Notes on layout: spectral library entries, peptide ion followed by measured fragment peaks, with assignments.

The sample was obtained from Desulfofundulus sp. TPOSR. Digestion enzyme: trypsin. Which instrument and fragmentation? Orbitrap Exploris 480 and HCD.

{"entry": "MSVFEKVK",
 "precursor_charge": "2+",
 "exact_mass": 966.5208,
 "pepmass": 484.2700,
 "peak_list": [[104.05, 94, "M immonium"], [120.08, 9, "F immonium"], [129.10, 31, "y_1-H2O"], [130.09, 8, "y_1-NH3"], [146.06, 18], [147.11, 15, "y_1"], [159.11, 13, "SV-CO internal"], [187.11, 7, "SV internal"], [191.09, 39, "a_2"], [201.07, 16, "b_2-H2O"], [201.12, 4], [219.08, 41, "b_2"], [219.15, 4, "VF-CO internal"], [240.13, 9, "EK-H2O internal"], [246.18, 7, "y_2"], [247.15, 3, "VF internal"], [258.14, 5, "EK internal"], [277.12, 7, "FE internal"], [300.14, 21, "b_3-H2O"], [318.15, 5, "b_3"], [325.70, 4, "y_5^2"], [334.18, 5, "SVF internal"], [357.22, 3, "EKV internal"], [374.28, 15, "y_3"], [375.23, 10, "y_6^2"], [376.19, 4, "VFE internal"], [405.21, 9, "FEK internal"], [418.75, 10, "y_7^2"], [463.22, 7, "SVFE internal"], [475.26, 5, "parent-H2O^2"], [503.32, 23, "y_4"], [504.28, 14, "VFEK internal"], [591.32, 5], [603.35, 11], [650.39, 92, "y_5"], [690.38, 18], [749.46, 56, "y_6"], [818.48, 4, "y_7-H2O"], [836.49, 100, "y_7"], [846.47, 5]]}
Confidence in the match: high

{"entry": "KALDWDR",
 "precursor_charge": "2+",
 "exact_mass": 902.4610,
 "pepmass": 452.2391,
 "peak_list": [[101.07, 5], [120.08, 12], [122.08, 10], [129.10, 69], [130.09, 7], [147.11, 10], [155.12, 9], [167.08, 15], [169.13, 6], [175.12, 32, "y_1"], [183.11, 8, "b_2-NH3"], [184.11, 6], [212.10, 7], [214.10, 9], [242.10, 8], [258.15, 9], [288.20, 15], [354.22, 6], [361.20, 10], [361.70, 5], [417.24, 11], [443.24, 47, "parent-H2O^2"], [443.73, 35, "parent-NH3^2"], [457.28, 21], [476.23, 31, "y_3"], [497.32, 22], [498.32, 28], [511.30, 7], [528.27, 10], [535.73, 7], [545.31, 32], [570.36, 6], [591.25, 24, "y_4"], [598.26, 5], [611.32, 6], [624.34, 5], [644.38, 43], [645.39, 30], [704.34, 56, "y_5"], [775.38, 100, "y_6"]]}
Confidence in the match: high